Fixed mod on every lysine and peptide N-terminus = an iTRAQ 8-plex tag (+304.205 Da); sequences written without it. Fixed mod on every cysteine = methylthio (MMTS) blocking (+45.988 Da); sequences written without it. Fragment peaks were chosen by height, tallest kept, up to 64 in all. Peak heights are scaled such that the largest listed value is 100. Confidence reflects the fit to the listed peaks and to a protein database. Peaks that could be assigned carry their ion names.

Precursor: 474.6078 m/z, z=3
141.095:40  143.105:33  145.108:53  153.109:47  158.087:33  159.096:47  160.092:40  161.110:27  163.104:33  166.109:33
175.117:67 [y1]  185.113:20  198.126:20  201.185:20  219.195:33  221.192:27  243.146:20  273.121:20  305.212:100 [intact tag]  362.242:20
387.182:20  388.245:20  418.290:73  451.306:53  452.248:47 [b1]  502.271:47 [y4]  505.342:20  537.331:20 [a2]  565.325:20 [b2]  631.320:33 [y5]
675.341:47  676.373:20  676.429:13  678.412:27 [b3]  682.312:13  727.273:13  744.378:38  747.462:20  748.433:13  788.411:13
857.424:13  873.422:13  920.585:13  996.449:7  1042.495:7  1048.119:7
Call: M[+15.9949]ILLEVNNR
Reliability: high
Alternatives: none in contention
PTMs: oxidation on M1 | Molecular formula: C54[13C]7H108N17[15N]O18S | Theoretical neutral mass: 1420.8015 Da | Explained intensity: 26% | Backbone bonds with an ion: 6 of 8 | From protein: Actin-related protein 2/3 complex subunit 2 (ARPC2, O15144) | Measured neutral mass: 1420.802 Da | Order not fixed by the main ion series: V6-N8

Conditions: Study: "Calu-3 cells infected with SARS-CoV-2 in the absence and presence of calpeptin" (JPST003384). The analysed material came from Homo sapiens. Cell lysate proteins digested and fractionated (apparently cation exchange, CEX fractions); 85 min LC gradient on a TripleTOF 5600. Recorded for this sample: strain: Calu-3; material: cells. The proteins underwent trypsin digestion. The spectra were recorded on TripleTOF 5600.